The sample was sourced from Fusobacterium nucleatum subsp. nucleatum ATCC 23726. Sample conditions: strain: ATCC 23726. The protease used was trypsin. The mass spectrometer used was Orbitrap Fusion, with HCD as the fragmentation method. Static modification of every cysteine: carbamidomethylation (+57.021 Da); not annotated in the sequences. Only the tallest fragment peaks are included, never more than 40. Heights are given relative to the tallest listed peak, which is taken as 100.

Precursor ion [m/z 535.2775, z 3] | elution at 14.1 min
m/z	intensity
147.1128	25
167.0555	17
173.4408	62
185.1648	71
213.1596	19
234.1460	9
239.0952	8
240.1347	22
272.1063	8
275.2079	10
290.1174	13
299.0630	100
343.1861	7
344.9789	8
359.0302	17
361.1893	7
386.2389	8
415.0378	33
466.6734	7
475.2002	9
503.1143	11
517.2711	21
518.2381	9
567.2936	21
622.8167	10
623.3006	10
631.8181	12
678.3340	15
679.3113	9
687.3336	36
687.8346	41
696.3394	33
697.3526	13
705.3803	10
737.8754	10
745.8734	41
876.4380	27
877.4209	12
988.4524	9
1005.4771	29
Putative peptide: IVEEKETNEEQKK, 0.99
Chemical formula: C67H114N18O27 | Monoisotopic mass: 1602.8101 Da | Mass error: +0.4 ppm | Bond coverage: 8 of 12 | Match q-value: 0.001 | Protein match: Bifunctional protein GlmU (glmU, D5RDF8) | Order not fixed by the main ion series: T7-Q11
Annotated peaks:
* 147.11 = y1 +K
* 275.21 = y2 +K
* 876.44 = y7
* 1005.48 = y8 +E
* 567.29 = y9++ +K
* 631.82 = y10++ +E
* 696.34 = y11++ +E
* 745.87 = y12++ +V
* 213.16 = b2 +IV
* 386.24 = y3-NH3
* 988.45 = y8-NH3
* 622.82 = y10-H2O++
* 623.30 = y10-NH3++
* 687.33 = y11-H2O++
* 687.83 = y11-NH3++
* 185.16 = a2